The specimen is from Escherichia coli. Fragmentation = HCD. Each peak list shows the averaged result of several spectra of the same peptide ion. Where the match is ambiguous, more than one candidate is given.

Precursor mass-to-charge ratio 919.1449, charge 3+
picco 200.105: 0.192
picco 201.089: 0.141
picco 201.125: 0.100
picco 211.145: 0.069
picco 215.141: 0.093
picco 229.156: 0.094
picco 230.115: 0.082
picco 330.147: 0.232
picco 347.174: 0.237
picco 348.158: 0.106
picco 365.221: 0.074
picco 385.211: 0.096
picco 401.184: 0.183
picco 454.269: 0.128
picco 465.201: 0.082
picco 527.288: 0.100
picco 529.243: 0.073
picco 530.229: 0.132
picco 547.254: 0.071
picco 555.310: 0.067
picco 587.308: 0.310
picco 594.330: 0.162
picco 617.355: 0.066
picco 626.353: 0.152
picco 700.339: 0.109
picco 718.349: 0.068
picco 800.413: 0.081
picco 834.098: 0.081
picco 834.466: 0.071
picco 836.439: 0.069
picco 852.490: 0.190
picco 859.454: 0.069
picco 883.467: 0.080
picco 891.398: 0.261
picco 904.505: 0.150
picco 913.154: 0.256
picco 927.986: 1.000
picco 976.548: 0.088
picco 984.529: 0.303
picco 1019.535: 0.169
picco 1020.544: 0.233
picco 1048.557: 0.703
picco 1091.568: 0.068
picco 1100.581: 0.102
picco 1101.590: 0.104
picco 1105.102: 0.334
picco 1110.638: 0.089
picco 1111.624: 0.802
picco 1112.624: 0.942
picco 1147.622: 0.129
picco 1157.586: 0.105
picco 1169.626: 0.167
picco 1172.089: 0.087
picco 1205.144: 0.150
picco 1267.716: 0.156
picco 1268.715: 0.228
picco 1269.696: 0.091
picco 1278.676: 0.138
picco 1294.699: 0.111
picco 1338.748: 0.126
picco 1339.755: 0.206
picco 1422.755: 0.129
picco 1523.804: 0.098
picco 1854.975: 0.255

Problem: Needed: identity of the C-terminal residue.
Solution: Arginine, R.

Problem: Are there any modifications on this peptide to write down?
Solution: Negative.

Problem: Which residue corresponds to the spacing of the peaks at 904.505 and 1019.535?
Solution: Here the gap is 115.030, a match for aspartate (D) with its residue mass of 115.027.

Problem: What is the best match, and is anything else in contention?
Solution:
* QAFAELGALPSFTGAFKDSTVWAGKR | near certain

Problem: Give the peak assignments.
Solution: 200.105 is b(2), 201.089 is int(AE), 201.125 is int(TV), 211.145 is int(LP), 230.115 is int(TGA), 330.147 is b(3)-NH3, 347.174 is b(3), 348.158 is int(FAE), 401.184 is b(4)-NH3, 529.243 is b(5)-H2O, 530.229 is b(5)-NH3, 547.254 is b(5), 617.355 is y(5), 700.339 is b(7)-NH3, 883.467 is b(9)-H2O, 904.505 is y(8), 913.154 is precursor-H2O(3+), 927.986 is y(17)(2+), 984.529 is y(18)(2+), 1019.535 is y(9), 1048.557 is y(20)(2+), 1105.102 is y(21)(2+), 1147.622 is y(10), 1169.626 is y(22)(2+), 1205.144 is y(23)(2+), 1278.676 is y(24)(2+), 1294.699 is y(11), 1422.755 is y(13), 1523.804 is y(14), 1854.975 is y(17)